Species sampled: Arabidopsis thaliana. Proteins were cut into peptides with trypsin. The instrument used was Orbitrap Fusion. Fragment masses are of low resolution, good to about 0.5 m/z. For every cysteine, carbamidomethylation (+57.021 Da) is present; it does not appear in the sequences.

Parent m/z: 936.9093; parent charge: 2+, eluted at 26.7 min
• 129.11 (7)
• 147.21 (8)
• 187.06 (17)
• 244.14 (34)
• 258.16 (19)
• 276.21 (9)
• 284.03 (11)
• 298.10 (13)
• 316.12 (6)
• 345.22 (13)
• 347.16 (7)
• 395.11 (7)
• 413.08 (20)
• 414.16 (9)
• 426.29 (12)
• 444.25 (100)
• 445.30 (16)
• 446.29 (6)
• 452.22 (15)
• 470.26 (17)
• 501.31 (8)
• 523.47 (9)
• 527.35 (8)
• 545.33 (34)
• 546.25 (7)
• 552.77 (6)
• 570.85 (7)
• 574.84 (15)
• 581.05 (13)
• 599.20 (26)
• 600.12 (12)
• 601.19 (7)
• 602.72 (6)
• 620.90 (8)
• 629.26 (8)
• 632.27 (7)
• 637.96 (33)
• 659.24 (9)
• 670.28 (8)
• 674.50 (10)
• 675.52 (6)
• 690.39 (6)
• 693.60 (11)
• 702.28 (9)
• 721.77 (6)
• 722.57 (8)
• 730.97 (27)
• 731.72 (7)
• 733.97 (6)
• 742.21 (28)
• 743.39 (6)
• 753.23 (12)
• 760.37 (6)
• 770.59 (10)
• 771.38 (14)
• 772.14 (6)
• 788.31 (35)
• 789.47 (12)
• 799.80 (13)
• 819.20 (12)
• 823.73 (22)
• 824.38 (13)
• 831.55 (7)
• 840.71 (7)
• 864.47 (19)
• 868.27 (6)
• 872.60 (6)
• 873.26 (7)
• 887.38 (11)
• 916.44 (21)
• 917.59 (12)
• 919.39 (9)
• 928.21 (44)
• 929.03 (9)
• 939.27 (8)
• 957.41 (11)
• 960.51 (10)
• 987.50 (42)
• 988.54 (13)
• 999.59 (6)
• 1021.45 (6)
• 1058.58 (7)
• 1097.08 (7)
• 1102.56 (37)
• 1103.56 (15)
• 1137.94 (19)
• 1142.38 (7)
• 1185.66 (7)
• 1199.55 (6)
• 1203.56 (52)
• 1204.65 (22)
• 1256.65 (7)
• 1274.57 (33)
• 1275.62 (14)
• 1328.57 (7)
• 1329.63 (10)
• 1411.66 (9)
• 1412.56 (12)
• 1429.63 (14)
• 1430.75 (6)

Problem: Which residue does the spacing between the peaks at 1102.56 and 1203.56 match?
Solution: The spacing of 101.00 matches threonine (T), whose residue mass is 101.05.

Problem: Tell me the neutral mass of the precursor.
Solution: 1871.804 Da. Working: subtract the proton mass 1.00728 from the m/z, then multiply by 2.

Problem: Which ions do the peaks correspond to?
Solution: y1 = 147.21 | y2 = 276.21 | y3 = 347.16 | y4 = 444.25 | y5 = 545.33 | y7 = 788.31 | y8 = 916.44 | y9 = 987.50 | y10 = 1102.56 | y11 = 1203.56 | y12 = 1274.57 | y12^2 = 637.96 | y13^2 = 702.28 | y14^2 = 730.97 | b3 = 284.03 | b4 = 413.08 | b5 = 470.26 | b6 = 599.20 | b7 = 670.28 | b10 = 957.41 | b12 = 1199.55 | b13 = 1328.57 | b14 = 1429.63 | y1-H2O = 129.11 | y2-H2O = 258.16 | y4-H2O = 426.29 | y5-H2O = 527.35 | y11-H2O = 1185.66 | y12-H2O = 1256.65 | b4-H2O = 395.11 | b5-H2O = 452.22 | b8-H2O = 753.23 | b9-H2O = 868.27 | b10-H2O = 939.27 | b14-NH3 = 1412.56 | y7-NH3 or b8 = 771.38 | precursor-H2O^2 = 928.21 | y4 13C = 445.30 | y5 13C = 546.25 | b6 13C = 600.12 | y7 13C = 789.47 | y8 13C = 917.59 | y9 13C = 988.54 | y10 13C = 1103.56 | y11 13C = 1204.65 | y12 13C = 1275.62 | b14 13C = 1430.75

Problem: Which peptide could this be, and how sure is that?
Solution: [Gln->pyro-Glu]-QDGEGEATDAKNETPAEK 0.99